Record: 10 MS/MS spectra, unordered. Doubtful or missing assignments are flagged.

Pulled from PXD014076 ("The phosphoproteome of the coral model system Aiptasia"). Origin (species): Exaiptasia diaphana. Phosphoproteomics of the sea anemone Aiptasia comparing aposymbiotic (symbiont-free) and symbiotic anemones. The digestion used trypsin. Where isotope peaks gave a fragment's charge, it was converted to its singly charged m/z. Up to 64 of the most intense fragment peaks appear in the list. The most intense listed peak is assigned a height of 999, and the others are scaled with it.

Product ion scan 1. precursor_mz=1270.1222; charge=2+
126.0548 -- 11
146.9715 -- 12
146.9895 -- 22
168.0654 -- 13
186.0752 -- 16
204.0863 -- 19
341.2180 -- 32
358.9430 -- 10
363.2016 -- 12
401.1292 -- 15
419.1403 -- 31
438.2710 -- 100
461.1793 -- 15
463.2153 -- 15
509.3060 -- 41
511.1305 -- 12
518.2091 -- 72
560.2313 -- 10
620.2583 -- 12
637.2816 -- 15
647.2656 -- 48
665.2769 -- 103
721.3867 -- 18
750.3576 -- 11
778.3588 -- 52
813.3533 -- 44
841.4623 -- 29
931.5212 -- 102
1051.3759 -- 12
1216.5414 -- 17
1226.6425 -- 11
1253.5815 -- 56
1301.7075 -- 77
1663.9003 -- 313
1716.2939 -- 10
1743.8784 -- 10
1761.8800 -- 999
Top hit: DSSEVFIPPVS(+79.97)PSSVPLPDAPPPK 0.85
Calculated monoisotopic mass: 2538.2295 Da | Error: +0.1 ppm | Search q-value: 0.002 | Precursor neutral mass: 2538.230 Da
Ion assignments: 341.22 is y_3 | 363.20 is internal-APPP | 401.13 is b_4-18 | 419.14 is b_4 | 438.27 is y_4 | 461.18 is internal-PPVS(+79.97) | 463.22 is internal-SEVF | 509.31 is y_5 | 518.21 is b_5 | 637.28 is a_6 | 647.27 is b_6-18 | 665.28 is b_6 | 721.39 is y_7 | 778.36 is b_7 | 931.52 is y_9 | 1301.71 is y_13 | 1663.90 is y_17-98 | 1743.88 is y_17-18 | 1761.88 is y_17

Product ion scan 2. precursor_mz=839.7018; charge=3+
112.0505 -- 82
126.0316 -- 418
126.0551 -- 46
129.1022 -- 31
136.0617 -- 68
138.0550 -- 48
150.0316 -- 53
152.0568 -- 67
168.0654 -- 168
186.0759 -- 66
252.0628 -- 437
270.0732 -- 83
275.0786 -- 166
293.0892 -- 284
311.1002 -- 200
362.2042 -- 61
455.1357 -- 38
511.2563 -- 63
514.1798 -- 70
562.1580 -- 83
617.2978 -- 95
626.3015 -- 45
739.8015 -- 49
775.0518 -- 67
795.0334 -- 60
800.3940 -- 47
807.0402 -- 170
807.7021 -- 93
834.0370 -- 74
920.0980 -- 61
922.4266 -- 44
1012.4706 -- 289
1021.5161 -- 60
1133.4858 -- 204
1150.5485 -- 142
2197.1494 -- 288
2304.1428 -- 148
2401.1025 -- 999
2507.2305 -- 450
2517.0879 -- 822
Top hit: KRS(+79.97)IDEIVETSS(+79.97)PDATEHSQK 0.55; else KRS(+79.97)IDEIVETS(+79.97)SPDATEHSQK 0.20; else KRS(+79.97)IDEIVET(+79.97)SSPDATEHSQK 0.15
Precursor neutral mass: 2516.084 Da
Ion assignments under the best match: 129.10 is y_1-18 | 362.20 is y_3 | 511.26 is b_8^2 | 617.30 is b_10-18^2 | 626.30 is b_10^2 | 739.80 is y_13-18^2 | 800.39 is y_7 | 807.04 is precursor-98^3 | 834.04 is precursor-17^3 | 922.43 is b_7 | 1012.47 is y_9 | 1021.52 is b_8 | 1150.55 is b_9 | 2517.09 is precursor

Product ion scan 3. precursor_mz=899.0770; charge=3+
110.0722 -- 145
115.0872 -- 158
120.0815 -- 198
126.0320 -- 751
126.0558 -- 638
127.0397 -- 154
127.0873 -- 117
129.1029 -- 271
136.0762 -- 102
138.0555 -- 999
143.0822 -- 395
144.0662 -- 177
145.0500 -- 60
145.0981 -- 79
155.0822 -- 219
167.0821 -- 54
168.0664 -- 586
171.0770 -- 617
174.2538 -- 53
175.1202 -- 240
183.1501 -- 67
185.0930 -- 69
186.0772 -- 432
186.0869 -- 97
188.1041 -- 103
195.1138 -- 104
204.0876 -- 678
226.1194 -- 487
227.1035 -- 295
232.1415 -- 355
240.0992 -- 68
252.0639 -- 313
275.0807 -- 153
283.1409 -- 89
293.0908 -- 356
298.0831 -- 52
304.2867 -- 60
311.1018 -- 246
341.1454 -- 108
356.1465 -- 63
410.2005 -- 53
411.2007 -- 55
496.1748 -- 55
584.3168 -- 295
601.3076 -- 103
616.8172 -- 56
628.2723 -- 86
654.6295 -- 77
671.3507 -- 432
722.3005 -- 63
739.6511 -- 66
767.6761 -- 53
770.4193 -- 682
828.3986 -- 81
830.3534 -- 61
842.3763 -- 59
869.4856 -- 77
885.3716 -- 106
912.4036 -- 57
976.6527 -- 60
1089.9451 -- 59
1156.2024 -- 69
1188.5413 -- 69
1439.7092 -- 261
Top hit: KS(+79.97)SRGGS(+79.97)PEPIPEETNVVSPPSQR 0.50; else KSS(+79.97)RGGS(+79.97)PEPIPEETNVVSPPSQR 0.25; else KS(+79.97)S(+79.97)RGGSPEPIPEETNVVSPPSQR 0.10
Precursor neutral mass: 2694.209 Da
Ion assignments under the best match: 143.08 is b_3-98^2 | 175.12 is y_1 | 584.32 is y_5 | 671.35 is y_6 | 722.30 is b_7-98 | 770.42 is y_7 | 869.49 is y_8 | 1439.71 is y_13

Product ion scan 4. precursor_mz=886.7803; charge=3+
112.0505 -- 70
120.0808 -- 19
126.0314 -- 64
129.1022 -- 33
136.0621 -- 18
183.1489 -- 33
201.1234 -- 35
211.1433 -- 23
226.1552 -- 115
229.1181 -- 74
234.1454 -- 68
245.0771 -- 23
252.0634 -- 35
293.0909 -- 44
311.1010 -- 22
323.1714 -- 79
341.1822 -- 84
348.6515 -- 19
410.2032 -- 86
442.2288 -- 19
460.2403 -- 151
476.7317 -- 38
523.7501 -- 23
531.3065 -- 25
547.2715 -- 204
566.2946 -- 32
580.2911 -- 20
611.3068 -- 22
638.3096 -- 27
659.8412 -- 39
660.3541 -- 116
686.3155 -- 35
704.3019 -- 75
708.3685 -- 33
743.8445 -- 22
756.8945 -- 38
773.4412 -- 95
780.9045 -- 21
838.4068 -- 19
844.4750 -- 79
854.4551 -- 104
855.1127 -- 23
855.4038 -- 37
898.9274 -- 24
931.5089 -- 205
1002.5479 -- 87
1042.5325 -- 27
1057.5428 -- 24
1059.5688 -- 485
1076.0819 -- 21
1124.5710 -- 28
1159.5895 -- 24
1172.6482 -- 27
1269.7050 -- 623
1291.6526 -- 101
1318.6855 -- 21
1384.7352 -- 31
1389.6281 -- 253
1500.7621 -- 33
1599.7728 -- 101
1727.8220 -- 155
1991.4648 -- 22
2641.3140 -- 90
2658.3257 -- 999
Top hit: KPDS(+79.97)PVDKVIDDPLGASALLSPESK 0.99
Calculated monoisotopic mass: 2657.3201 Da | Error: -0.4 ppm | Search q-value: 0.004 | Precursor neutral mass: 2657.319 Da
Ion assignments: 129.10 is y_1-18 | 183.15 is internal-PL-28 | 201.12 is internal-LS | 211.14 is internal-PL | 226.16 is b_2 | 229.12 is internal-ID | 234.15 is y_2 | 323.17 is b_3-18 | 341.18 is b_3 | 410.20 is b_4-98 | 442.23 is y_4-18 | 460.24 is y_4 | 523.75 is b_9^2 | 531.31 is b_10-98^2 | 547.27 is y_5 | 580.29 is b_10^2 | 660.35 is y_6 | 686.32 is b_12-18^2 | 704.30 is b_6 | 743.84 is b_13^2 | 773.44 is y_7 | 844.48 is y_8 | 855.40 is b_16-18^2 | 898.93 is b_17-18^2 | 931.51 is y_9 | 1002.55 is y_10 | 1042.53 is y_11-17 | 1059.57 is y_11 | 1076.08 is y_21^2 | 1172.65 is y_12 | 1269.71 is y_13 | 1291.65 is b_12-98 | 1384.74 is y_14 | 1389.63 is b_12 | 1599.77 is b_14 | 1727.82 is b_16 | 2658.33 is precursor

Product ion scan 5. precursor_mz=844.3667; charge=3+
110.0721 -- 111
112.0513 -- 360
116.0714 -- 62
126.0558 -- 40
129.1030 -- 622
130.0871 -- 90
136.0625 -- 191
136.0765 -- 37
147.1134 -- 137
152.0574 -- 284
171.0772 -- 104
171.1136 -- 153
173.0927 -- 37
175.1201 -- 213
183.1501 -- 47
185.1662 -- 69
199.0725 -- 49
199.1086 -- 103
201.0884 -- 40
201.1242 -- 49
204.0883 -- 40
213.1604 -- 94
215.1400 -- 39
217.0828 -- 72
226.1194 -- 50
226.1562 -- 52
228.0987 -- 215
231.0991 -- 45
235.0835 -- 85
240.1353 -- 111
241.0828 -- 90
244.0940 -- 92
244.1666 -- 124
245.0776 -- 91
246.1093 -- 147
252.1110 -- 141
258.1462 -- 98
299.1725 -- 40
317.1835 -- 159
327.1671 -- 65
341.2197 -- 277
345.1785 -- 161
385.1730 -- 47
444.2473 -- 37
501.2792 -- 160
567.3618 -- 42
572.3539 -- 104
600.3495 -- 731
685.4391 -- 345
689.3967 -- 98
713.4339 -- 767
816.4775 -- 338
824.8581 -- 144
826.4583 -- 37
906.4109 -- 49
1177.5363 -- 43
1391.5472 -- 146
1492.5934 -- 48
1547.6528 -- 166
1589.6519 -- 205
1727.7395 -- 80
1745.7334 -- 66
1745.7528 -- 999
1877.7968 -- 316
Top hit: RSTGVVIMPTGES(+79.97)DDEEDEEKK 0.80; else RSTGVVIMPT(+79.97)GESDDEEDEEKK 0.10
Precursor neutral mass: 2530.078 Da
Ion assignments under the best match: 129.10 is y_1-18 | 130.09 is y_1-17 | 147.11 is y_1 | 228.10 is internal-STG-18 | 246.11 is internal-STG | 258.15 is y_4-18^2 | 345.18 is internal-STGV | 385.17 is internal-PTGE | 501.28 is b_5 | 572.35 is a_6 | 600.35 is b_6 | 685.44 is a_7 | 713.43 is b_7 | 826.46 is b_8-18 | 906.41 is y_7 | 1391.55 is y_12-98 | 1492.59 is y_13-98 | 1589.65 is y_14-98

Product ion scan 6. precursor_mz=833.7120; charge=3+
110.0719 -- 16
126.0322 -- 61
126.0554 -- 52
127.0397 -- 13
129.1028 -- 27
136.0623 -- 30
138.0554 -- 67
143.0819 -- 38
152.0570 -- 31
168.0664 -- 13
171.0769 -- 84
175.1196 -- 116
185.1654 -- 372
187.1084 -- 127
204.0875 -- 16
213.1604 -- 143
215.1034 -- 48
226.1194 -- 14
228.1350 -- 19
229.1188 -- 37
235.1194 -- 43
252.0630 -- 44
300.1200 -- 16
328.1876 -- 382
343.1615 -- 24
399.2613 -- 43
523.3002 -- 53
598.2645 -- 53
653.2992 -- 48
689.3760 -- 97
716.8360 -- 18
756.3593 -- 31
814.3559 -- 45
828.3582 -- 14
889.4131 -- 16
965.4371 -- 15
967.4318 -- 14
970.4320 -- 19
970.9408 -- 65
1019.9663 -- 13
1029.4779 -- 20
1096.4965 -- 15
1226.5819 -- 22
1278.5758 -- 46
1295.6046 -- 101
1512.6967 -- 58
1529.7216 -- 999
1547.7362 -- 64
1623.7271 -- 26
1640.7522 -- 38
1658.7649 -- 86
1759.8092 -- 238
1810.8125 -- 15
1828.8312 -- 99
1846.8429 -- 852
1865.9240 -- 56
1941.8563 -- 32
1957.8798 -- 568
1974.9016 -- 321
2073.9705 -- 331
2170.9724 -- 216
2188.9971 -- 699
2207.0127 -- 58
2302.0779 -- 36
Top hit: VIDVQSTEPHS(+79.97)LERTEYMER 0.99
Calculated monoisotopic mass: 2498.1149 Da | Error: -0.3 ppm | Precursor neutral mass: 2498.114 Da
Ion assignments: 110.07 is immonium H | 175.12 is y_1 | 185.17 is a_2 | 187.11 is internal-DV-28 | 213.16 is b_2 | 215.10 is internal-DV | 228.14 is internal-VQ | 229.12 is internal-ID | 235.12 is internal-PH | 328.19 is b_3 | 343.16 is internal-DVQ | 598.26 is y_4 | 716.84 is y_11-98^2 | 814.36 is y_12^2 | 828.36 is y_6 | 967.43 is y_7-17 | 1226.58 is y_9 | 1295.60 is y_10-98 | 1529.72 is y_12-98 | 1658.76 is y_13-98 | 1759.81 is y_14-98 | 1846.84 is y_15-98 | 1974.90 is y_16-98 | 2073.97 is y_17-98 | 2189.00 is y_18-98 | 2302.08 is y_19-98

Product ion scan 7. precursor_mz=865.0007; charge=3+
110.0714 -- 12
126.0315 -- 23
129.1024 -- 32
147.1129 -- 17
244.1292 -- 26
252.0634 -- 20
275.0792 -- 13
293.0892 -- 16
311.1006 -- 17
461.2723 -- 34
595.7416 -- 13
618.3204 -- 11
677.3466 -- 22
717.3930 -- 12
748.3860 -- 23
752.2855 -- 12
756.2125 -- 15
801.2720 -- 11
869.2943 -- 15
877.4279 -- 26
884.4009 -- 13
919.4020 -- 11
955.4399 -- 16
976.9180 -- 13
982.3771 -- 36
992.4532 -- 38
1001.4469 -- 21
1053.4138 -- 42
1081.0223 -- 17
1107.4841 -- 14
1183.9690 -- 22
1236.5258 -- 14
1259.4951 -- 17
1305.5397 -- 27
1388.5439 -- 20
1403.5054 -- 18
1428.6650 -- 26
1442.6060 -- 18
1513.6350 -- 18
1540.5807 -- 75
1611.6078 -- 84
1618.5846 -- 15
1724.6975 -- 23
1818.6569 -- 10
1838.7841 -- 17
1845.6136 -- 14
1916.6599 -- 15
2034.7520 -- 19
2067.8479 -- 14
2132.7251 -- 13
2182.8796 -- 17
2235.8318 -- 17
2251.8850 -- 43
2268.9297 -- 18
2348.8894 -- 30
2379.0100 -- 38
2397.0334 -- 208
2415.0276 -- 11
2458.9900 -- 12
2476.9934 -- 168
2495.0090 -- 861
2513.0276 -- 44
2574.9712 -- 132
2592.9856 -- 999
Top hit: KDS(+79.97)DDDLIAHS(+79.97)EDDEATDSNLK 0.99
Calculated monoisotopic mass: 2591.9790 Da | Error: +0.5 ppm | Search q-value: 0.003 | Precursor neutral mass: 2591.980 Da
Ion assignments: 110.07 is immonium H | 129.10 is y_1-18 | 147.11 is y_1 | 244.13 is b_2 | 461.27 is y_4 | 595.74 is b_10^2 | 677.35 is y_6 | 748.39 is y_7 | 752.29 is b_13-98^2 | 756.21 is b_6 | 801.27 is b_13^2 | 869.29 is b_7 | 877.43 is y_8 | 884.40 is b_8-98 | 919.40 is y_16^2 | 955.44 is b_9-98 | 976.92 is y_17^2 | 982.38 is b_8 | 992.45 is y_9 | 1053.41 is b_9 | 1107.48 is y_10 | 1183.97 is y_21-98^2 | 1236.53 is y_11 | 1259.50 is b_11-98 | 1305.54 is y_12-98 | 1388.54 is b_12-98 | 1442.61 is y_13-98 | 1513.64 is y_14-98 | 1540.58 is y_13 | 1611.61 is y_14 | 1618.58 is b_14-98 | 1724.70 is y_15 | 1818.66 is b_16-98 | 1845.61 is b_15 | 1916.66 is b_16 | 2034.75 is b_18-98 | 2067.85 is y_18 | 2132.73 is b_18 | 2182.88 is y_19 | 2235.83 is b_20-98 | 2251.89 is y_20-98 | 2348.89 is b_21-98 | 2592.99 is precursor

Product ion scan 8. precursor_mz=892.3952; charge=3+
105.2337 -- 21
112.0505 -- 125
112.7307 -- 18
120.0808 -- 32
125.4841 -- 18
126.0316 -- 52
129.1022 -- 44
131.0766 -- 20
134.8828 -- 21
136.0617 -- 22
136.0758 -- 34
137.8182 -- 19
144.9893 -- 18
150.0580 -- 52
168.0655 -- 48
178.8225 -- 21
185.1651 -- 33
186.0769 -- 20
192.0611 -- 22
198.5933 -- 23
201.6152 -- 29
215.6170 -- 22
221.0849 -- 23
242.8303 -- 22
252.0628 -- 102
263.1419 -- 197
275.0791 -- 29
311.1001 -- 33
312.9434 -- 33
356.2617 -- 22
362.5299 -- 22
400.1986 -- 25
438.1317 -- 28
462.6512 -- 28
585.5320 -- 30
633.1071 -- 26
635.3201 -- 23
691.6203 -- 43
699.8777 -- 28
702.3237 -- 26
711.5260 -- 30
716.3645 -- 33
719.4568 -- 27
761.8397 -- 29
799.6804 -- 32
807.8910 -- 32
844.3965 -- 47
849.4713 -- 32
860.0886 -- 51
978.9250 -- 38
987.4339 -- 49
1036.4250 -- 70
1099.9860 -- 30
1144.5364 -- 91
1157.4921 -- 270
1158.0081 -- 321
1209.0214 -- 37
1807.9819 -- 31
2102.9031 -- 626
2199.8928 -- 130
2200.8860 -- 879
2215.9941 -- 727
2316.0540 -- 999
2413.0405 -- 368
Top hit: RKENFERPLMES(+79.97)DDEDEIVIM 0.90
Calculated monoisotopic mass: 2674.1656 Da | Error: -0.7 ppm | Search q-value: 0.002 | Precursor neutral mass: 2674.164 Da
Ion assignments: 120.08 is immonium F | 150.06 is y_1 | 263.14 is y_2 | 807.89 is b_13-98^2 | 978.93 is b_15^2 | 987.43 is b_16-98^2 | 1036.43 is b_16^2 | 1157.49 is b_18^2 | 2102.90 is b_17-98 | 2200.89 is b_17 | 2215.99 is b_18-98 | 2413.04 is b_19

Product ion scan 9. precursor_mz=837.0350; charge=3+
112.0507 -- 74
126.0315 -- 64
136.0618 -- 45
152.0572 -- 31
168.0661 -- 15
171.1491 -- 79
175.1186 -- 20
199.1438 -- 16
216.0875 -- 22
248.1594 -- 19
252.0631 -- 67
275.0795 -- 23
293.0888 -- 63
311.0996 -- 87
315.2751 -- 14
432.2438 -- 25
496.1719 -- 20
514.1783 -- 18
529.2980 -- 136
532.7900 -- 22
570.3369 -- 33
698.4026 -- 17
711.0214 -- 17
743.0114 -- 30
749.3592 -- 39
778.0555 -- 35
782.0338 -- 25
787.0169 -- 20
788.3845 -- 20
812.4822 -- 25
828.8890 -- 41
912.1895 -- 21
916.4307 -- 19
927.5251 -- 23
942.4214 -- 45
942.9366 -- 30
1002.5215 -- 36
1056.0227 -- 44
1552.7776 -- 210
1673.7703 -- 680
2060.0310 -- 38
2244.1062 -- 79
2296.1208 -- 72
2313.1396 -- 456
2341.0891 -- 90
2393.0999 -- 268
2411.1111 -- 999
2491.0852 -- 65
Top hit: S(+79.97)PSGRPQS(+79.97)PGGYNHDGLLPPSTK 0.80; else S(+79.97)PS(+79.97)GRPQSPGGYNHDGLLPPSTK 0.10
Precursor neutral mass: 2508.083 Da
Ion assignments under the best match: 248.16 is y_2 | 432.24 is y_4 | 529.30 is y_5 | 532.79 is y_10^2 | 812.48 is y_8 | 927.53 is y_9 | 1552.78 is y_15 | 2060.03 is y_20-98 | 2244.11 is y_22-98

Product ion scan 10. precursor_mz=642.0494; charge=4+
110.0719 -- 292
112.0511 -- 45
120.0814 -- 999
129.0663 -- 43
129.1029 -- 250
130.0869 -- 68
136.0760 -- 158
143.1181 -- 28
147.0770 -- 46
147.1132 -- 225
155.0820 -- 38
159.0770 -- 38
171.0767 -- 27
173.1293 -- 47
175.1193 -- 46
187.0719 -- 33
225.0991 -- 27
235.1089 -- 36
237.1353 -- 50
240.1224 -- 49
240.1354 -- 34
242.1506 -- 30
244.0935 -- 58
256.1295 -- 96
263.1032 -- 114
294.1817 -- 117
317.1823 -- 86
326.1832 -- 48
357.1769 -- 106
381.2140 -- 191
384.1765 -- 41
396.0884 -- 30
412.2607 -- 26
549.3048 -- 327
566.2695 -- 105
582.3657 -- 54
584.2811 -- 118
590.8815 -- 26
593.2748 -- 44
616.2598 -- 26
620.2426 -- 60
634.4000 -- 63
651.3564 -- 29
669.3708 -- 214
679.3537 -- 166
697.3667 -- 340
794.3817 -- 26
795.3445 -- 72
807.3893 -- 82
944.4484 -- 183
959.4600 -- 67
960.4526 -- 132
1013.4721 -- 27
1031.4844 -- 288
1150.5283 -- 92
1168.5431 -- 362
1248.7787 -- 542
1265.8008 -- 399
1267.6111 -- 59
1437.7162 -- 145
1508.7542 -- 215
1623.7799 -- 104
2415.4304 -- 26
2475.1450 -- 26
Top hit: S(+79.97)SSRPSLFDAGLVHSHEEPASFK 0.30; else SS(+79.97)SRPSLFDAGLVHSHEEPASFK 0.30; else SSS(+79.97)RPSLFDAGLVHSHEEPASFK 0.25; else SSSRPS(+79.97)LFDAGLVHSHEEPASFK 0.15
Precursor neutral mass: 2564.168 Da
Ion assignments under the best match: 110.07 is immonium H | 120.08 is immonium F | 129.07 is internal-AG | 129.10 is y_1-18 | 130.09 is y_1-17 | 147.11 is y_1 | 159.08 is internal-AS | 187.07 is internal-DA | 225.10 is internal-HS | 235.11 is internal-SF | 237.14 is internal-VH | 242.15 is internal-AGL | 244.09 is b_3-98 | 256.13 is internal-PAS | 263.10 is internal-FD | 294.18 is y_2 | 357.18 is internal-DAGL | 381.21 is y_3 | 549.30 is y_5 | 584.28 is b_6-98 | 697.37 is b_7-98 | 795.34 is b_7 | 807.39 is y_7 | 944.45 is y_8 | 959.46 is b_9-98 | 1013.47 is y_9-18 | 1031.48 is y_9 | 1150.53 is y_10-18 | 1168.54 is y_10 | 1267.61 is y_11 | 1437.72 is y_13 | 1508.75 is y_14 | 1623.78 is y_15